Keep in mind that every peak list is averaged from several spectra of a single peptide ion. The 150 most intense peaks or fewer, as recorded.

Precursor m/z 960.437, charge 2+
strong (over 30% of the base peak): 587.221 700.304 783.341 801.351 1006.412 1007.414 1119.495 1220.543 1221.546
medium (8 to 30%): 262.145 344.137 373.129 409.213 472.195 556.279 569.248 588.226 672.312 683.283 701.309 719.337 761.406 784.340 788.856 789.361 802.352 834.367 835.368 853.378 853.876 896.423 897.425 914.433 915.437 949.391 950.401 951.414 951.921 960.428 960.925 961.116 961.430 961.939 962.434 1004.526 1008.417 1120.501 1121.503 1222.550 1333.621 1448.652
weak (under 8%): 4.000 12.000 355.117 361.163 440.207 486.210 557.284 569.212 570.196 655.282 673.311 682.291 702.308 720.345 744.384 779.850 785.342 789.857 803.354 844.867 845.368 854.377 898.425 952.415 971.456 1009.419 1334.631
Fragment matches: 262.145: y2 | 344.137: b3 | 355.117: internal EQD-H2O | 373.129: internal EQD | 409.213: y3 | 472.195: b4 | 486.210: internal EQDI | 556.279: y4 | 557.284: y4 isotope | 569.212: b5-H2O | 570.196: b5-NH3 | 587.221: b5 | 588.226: b5 isotope | 672.312: a6 | 673.311: a6 isotope | 682.291: b6-H2O | 683.283: b6-NH3 | 700.304: b6 | 701.309: b6 isotope | 702.308: b6 2nd isotope | 719.337: y5 | 720.345: y5 isotope | 779.850: y13-H2O++ | 783.341: b7-H2O | 784.340: b7-H2O isotope | 785.342: b7-H2O 2nd isotope | 788.856: y13++ | 789.361: y13++ isotope | 789.857: y13++ 2nd isotope | 801.351: b7 | 802.352: b7 isotope | 803.354: b7 2nd isotope | 834.367: y6 | 835.368: y6 isotope | 844.867: y14-NH3++ | 845.368: y14-NH3++ isotope | 853.378: y14++ | 853.876: y14++ isotope | 854.377: y14++ 2nd isotope | 896.423: b8-H2O | 897.425: b8-H2O isotope | 898.425: b8-H2O 2nd isotope | 914.433: b8 | 915.437: b8 isotope | 949.391: y7 | 950.401: y7 isotope | 951.414: precursor-H2O++ | 951.921: precursor-H2O++ isotope | 952.415: precursor-H2O++ 2nd isotope | 960.428: precursor++ | 960.925: precursor++ isotope | 961.430: precursor++ 2nd isotope | 961.939: precursor++ 3rd isotope | 971.456: b9 | 1006.412: y8 | 1007.414: y8 isotope | 1008.417: y8 2nd isotope | 1009.419: y8 3rd isotope | 1119.495: y9 | 1120.501: y9 isotope | 1121.503: y9 2nd isotope | 1220.543: y10 | 1221.546: y10 isotope | 1222.550: y10 2nd isotope | 1333.621: y11 | 1334.631: y11 isotope | 1448.652: y12
Leading candidate: DVEQDITLGDDYFFSR
Match confidence: 99%
Runners-up: none
Chemical formula: C85H122N20O31
Theoretical neutral mass: 1918.8585 Da
Share of listed intensity explained: 93%
Cleavages seen: 13 of 15

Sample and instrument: The sample was taken from Zea mays. Fragment ions were generated by CID.